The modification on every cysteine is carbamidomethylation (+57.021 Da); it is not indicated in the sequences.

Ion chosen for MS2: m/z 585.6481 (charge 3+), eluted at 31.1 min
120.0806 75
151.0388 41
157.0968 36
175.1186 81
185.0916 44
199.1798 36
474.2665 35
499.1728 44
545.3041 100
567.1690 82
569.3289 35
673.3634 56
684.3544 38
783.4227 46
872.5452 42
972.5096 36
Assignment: VAVGLEDVADLQADLAR
Reliability: fairly high
Other contenders: nothing close
Mods: none
Formula: C75H127N21O27
Calculated monoisotopic mass: 1753.9210 Da
Precursor error: +0.8 ppm
Intensity explained: 56%
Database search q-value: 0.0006
Residues whose order the peaks leave open: V1-E6, A9-L11, D14-A16
Marked peaks: 545.3041: y5 | 175.1186: y1 | 673.3634: y6 | 783.4227: b8 | 684.3544: b7 | 157.0968: int(VG) | 972.5096: y9 | 474.2665: y4 | 569.3289: b6

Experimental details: Metaproteomic analysis of biological traces recovered from historical garments to identify proteins from humans, microbes and other organisms. Thirteen textile samples were analysed. Sample details: material: biological traces on historical clothing; extract: SDS-PAGE single band, trypsin digest. Protein digestion was performed with trypsin. Instrument used: Orbitrap Astral.